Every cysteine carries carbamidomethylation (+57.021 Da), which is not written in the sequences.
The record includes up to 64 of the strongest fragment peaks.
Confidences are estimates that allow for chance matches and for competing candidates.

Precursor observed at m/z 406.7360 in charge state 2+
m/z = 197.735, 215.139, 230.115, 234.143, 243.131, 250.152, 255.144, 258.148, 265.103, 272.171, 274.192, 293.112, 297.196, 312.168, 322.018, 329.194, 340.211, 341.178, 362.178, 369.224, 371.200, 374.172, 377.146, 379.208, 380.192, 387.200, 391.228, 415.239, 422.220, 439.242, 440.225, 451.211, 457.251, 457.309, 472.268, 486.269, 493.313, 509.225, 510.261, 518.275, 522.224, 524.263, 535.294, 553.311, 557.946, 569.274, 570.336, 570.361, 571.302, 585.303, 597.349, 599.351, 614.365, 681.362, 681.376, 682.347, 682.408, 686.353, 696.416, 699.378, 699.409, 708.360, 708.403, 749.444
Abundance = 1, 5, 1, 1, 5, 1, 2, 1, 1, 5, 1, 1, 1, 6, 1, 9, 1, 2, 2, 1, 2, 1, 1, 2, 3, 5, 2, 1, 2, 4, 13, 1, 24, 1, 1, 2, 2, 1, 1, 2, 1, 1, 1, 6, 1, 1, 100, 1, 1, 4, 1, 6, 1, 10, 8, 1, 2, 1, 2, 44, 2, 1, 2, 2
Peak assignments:
a2 215.139
b2 243.131
y2-NH3 255.144
y2 272.171
y3-NH3 312.168
y3 329.194
y4-H2O 439.242
y4-NH3 440.225
y4 457.251
y5-NH3 553.311
y5 570.336
y6-H2O 681.362
y6-NH3 682.347
y6 699.378
Best candidate: LELQGPR 98%
PTMs: none
Bonds covered: 5 of 6
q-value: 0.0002
Order not shown by the fragments: P6-R7

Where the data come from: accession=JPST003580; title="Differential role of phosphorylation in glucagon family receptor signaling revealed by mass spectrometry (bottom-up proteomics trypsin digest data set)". Sample organism: Homo sapiens. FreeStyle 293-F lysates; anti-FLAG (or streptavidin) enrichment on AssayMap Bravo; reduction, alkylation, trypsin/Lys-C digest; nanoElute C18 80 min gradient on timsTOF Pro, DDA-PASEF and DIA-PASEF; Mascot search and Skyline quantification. Experimental condition: strain: FreeStyle 293-F; material: cells; treatment: vehicle (DMSO); time: 10 min. Proteolysis: trypsin.